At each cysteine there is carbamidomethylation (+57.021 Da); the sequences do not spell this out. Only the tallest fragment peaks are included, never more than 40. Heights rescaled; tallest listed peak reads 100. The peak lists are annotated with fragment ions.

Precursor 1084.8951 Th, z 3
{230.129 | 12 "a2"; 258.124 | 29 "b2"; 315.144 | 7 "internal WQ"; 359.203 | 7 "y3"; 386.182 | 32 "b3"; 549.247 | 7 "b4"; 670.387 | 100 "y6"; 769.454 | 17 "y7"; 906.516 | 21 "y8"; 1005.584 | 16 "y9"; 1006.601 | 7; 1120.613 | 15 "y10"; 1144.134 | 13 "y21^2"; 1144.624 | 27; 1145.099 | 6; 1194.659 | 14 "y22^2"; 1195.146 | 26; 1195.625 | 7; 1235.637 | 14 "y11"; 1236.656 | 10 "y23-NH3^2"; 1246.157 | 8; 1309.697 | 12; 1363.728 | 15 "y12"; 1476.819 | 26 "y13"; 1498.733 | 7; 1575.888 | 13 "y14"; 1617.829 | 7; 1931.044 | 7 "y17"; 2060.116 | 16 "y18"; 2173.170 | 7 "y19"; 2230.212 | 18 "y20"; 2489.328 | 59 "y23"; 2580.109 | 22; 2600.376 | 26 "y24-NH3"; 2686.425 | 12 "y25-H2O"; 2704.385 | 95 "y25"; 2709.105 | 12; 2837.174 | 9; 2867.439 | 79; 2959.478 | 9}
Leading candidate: AWQYSQTTGGLEQNLVLKDDVHVPTLSPR
Confidence: secure, 99%
Next best: none close
Elemental formula: C144H226N40O46
Error: +1.8 ppm
Intensity explained: 72%
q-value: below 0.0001
Protein match: Enoyl reductase (ER) domain-containing protein (SMACR_05628, A0A8S8ZIR0)
Position in protein: 11-39
Protein's organism: Sordaria macrospora
Measured neutral mass: 3251.663 Da
Order not shown by the fragments: A1-W2, S5-Q6, Q13-L15, P24-L26, S27-R29

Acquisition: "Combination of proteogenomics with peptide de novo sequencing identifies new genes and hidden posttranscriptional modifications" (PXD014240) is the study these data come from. Source species: Sordaria macrospora. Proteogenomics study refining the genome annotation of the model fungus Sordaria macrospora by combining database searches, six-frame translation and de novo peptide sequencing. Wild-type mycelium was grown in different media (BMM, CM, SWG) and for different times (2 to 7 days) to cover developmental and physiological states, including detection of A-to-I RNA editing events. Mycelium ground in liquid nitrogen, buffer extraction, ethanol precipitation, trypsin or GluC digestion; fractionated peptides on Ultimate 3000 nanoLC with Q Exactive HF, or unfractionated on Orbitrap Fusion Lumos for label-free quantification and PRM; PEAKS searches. Experimental condition: strain: R19027 (wild type); genotype: wild type; genome: PRJNA391581; material: mycelium; time: 7 days; medium: BMM liquid medium; method: trypsin digestion, pH 8. Cleavage enzyme: trypsin.